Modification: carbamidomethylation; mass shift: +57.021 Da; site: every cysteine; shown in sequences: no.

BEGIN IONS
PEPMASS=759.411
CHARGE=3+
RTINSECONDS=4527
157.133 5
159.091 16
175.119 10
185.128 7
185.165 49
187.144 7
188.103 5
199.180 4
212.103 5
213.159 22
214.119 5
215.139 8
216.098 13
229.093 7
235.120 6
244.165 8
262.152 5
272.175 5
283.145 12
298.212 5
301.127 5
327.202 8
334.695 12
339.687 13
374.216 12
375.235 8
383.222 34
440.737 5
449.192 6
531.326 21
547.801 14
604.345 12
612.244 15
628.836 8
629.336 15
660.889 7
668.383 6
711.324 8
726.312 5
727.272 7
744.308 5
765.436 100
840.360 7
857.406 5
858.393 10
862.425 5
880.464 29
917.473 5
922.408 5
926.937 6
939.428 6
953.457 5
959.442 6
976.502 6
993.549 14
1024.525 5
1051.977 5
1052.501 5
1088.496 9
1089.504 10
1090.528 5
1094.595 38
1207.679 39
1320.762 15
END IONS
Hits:
  IVNTNNNWIITIDPHGVISR - high
Molecular formula: C101H162N30O30 | Calculated monoisotopic mass: 2275.2073 Da | Intensity explained: 70% | Bond coverage: 13 of 19 | Organism: Ectocarpus siliculosus
Labelled peaks: 765.436 is y7 | 185.165 is a2 | 1207.679 is y11 | 1094.595 is y10 | 383.222 is y7²⁺ | 880.464 is y8 | 213.159 is b2 | 531.326 is y5 | 159.091 is W immonium | 1320.762 is y12 | 993.549 is y9 | 547.801 is y10²⁺ | 216.098 is internal-NT | 374.216 is y7-H2O²⁺ | 334.695 is y6²⁺ | 604.345 is y11²⁺ | 175.119 is y1 | 327.202 is b3 | 375.235 is y3 | 215.139 is internal-IT | 229.093 is internal-NN | 187.144 is internal-IT-CO | 660.889 is y12²⁺ | 235.120 is internal-PH | 668.383 is y6 | 939.428 is b8-NH3 | 214.119 is internal-VN | 188.103 is internal-NT-CO | 262.152 is y2 | 440.737 is y8²⁺ | 301.127 is internal-NW

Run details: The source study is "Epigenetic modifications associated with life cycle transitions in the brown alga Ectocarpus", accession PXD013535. The sample was taken from Ectocarpus siliculosus. Recorded for this sample: strain: Ec32; material: histones from isolated nuclei; extract: acid-extracted histones, SDS-PAGE gel band, protease digest. The peptides come from proteins digested with trypsin. The spectra come from Q Exactive HF-X, and fragmentation was by HCD.